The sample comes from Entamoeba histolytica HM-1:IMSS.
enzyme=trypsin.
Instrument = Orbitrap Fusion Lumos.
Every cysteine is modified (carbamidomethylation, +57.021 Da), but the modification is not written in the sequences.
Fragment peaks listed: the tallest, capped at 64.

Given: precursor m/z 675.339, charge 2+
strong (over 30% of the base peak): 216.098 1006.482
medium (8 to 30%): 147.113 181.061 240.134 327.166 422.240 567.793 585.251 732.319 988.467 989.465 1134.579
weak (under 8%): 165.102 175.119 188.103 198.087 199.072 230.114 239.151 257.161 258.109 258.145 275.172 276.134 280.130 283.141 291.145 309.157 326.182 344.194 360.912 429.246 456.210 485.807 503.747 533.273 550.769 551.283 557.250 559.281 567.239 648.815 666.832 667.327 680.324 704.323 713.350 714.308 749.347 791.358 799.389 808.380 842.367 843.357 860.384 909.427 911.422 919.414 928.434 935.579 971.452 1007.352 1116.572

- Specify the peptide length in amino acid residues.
  Residues: 11.

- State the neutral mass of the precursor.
  The neutral mass is 1348.663 Da, from (m/z − 1.00728) × 2.

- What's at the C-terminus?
  Residue: lysine (K).

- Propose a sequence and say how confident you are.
  1. SQKPTQEEFQK (prob. 99%)

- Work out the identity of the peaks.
  y1	147.113
a2	188.103
b2-H2O	198.087
b2-NH3	199.072
b2	216.098
internal TQ	230.114
y2-H2O	257.161
internal QE	258.109
y2-NH3	258.145
y2	275.172
internal FQ	276.134
b3-H2O	326.182
b3-NH3	327.166
b3	344.194
y3	422.240
b8-NH3²⁺	456.210
y8²⁺	503.747
y4-H2O	533.273
y4	551.283
y9-NH3²⁺	559.281
y9²⁺	567.793
internal PTQEE	585.251
prec-NH3²⁺	666.832
prec-NH3²⁺+i	667.327
y5	680.324
internal PTQEEF	732.319
y6-NH3	791.358
b7	799.389
y6	808.380
y7	909.427
b8	928.434
y8-H2O	988.467
y8-NH3	989.465
y8	1006.482
y9-H2O	1116.572
y9	1134.579

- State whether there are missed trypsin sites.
  Count: 0.

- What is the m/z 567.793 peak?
  The identity of the m/z 567.793 peak is y9²⁺: the last 9 residues (KPTQEEFQK), charge 2+.